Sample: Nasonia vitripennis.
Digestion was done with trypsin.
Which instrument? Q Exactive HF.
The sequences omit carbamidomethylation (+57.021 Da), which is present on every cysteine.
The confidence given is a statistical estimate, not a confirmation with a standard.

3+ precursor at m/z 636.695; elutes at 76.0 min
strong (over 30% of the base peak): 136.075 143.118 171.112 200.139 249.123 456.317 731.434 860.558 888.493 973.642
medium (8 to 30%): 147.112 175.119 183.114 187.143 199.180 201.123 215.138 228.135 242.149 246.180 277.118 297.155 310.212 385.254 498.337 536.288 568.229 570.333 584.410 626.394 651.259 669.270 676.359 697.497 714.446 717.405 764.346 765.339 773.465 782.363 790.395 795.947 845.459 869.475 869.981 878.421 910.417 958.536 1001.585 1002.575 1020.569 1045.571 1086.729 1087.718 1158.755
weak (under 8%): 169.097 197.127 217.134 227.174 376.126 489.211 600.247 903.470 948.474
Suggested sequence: AVFEGSCALIYIKPIVK - almost certain, 99%
Molecular formula: C90H146N20O23S; Theoretical neutral mass: 1907.0590 Da; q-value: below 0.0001; Protein: Uncharacterized protein (100119722, A0A7M7G8H0); Location: 103-119; Protein's organism: Nasonia vitripennis; Order taken from the database: A1-V2, E4-A8, P14-I15
Annotation: imm. Y = 136.075 | a2 = 143.118 | y1 = 147.112 | b2 = 171.112 | y2 = 246.180 | int PIV = 310.212 | int GSCA = 376.126 | y4 = 456.317 | y5 = 584.410 | y6 = 697.497 | y14^2 = 795.947 | y7 = 860.558 | y15^2 = 869.475 | y15^2 13C = 869.981 | y8 = 973.642 | y9 = 1086.729
Apparently also in the isolation window: AHQCATIQLDFQLPIR (3+), giving y1 = 175.119 | y3 = 385.254 | y4 = 498.337 | b5 = 568.229 | y5 = 626.394 | y6 = 773.465 | b7 = 782.363 | y7 = 888.493 | b8 = 910.417